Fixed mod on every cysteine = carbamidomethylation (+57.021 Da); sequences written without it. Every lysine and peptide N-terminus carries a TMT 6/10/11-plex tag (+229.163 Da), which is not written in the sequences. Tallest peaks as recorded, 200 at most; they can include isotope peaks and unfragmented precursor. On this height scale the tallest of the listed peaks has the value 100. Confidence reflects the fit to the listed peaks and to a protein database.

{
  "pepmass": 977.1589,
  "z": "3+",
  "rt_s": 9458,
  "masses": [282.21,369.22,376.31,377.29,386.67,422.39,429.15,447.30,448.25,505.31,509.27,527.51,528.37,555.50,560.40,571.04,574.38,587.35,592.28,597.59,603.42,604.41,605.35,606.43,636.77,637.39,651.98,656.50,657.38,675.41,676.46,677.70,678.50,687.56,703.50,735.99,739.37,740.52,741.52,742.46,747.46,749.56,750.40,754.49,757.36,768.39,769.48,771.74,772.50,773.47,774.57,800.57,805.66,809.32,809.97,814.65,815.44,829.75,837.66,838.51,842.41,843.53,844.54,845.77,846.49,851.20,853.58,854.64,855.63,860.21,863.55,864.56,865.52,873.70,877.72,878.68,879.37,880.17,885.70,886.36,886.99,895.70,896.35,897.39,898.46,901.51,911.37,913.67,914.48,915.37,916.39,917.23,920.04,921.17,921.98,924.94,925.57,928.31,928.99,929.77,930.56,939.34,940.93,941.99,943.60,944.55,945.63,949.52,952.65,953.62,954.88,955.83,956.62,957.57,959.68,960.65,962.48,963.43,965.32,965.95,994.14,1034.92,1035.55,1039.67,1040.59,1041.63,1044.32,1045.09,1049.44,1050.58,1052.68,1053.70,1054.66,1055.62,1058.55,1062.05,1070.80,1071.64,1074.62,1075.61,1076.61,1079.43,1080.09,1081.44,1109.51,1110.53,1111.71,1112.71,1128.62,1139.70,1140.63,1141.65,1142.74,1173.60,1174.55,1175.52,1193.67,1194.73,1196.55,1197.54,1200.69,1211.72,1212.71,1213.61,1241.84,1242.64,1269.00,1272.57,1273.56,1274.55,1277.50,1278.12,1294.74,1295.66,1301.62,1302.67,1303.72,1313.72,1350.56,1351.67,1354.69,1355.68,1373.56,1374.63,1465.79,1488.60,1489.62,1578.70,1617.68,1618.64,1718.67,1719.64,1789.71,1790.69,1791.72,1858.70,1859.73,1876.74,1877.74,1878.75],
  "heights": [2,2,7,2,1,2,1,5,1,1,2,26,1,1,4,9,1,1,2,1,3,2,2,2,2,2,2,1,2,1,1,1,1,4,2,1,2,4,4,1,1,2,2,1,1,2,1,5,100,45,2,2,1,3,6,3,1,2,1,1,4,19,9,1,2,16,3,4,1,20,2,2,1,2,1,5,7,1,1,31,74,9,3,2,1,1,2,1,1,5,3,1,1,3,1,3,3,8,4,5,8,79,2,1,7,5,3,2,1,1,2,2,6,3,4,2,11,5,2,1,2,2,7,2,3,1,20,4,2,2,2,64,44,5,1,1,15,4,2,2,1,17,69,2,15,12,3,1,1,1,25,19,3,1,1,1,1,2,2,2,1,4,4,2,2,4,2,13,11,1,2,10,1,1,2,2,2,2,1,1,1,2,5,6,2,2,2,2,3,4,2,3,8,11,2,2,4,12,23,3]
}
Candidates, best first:
  AGSEECVFYTDETASPLAPDLAK, 99%
Mods: only the fixed ones; Formula: C123[13C]8H203N27[15N]2O44S; Explained intensity: 57%; Protein match: Protein MTSS 2 (MTSS2, Q765P7); Position in protein: 610-632; Precursor neutral mass: 2928.455 Da
What each peak is:
772.50,y5
939.34,b15²⁺
1053.70,y8
773.47,y5 13C
1054.66,y8 13C
886.36,b14-H2O²⁺
527.51,y8²⁺
1140.63,y9
860.21,b13²⁺
1044.32,b17²⁺
843.53,y6
1141.65,y9 13C
1079.43,b18²⁺
851.20,b13-H2O²⁺
1070.80,b18-H2O²⁺
1109.51,b8
1272.57,b9
1876.74,b15
1110.53,b8 13C
1273.56,b9 13C
962.48,b7
844.54,y6 13C
895.70,b14²⁺
571.04,y9²⁺
1789.71,b14
376.31,y1
956.62,y7
447.30,y2
1373.56,b10
963.43,b7 13C
1211.72,y10
560.40,y3
1212.71,y10 13C
809.32,b12²⁺
1617.68,b12
957.57,y7 13C
422.39,y6²⁺
377.29,y1 13C
448.25,y2 13C

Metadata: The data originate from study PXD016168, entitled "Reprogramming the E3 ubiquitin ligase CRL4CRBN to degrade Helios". Organism of origin: Homo sapiens. Protein digestion was performed with trypsin. The peptide ions were fragmented by CID; the mass spectrometer was Orbitrap Fusion Lumos. MS2 resolution: low (0.5 m/z tolerance).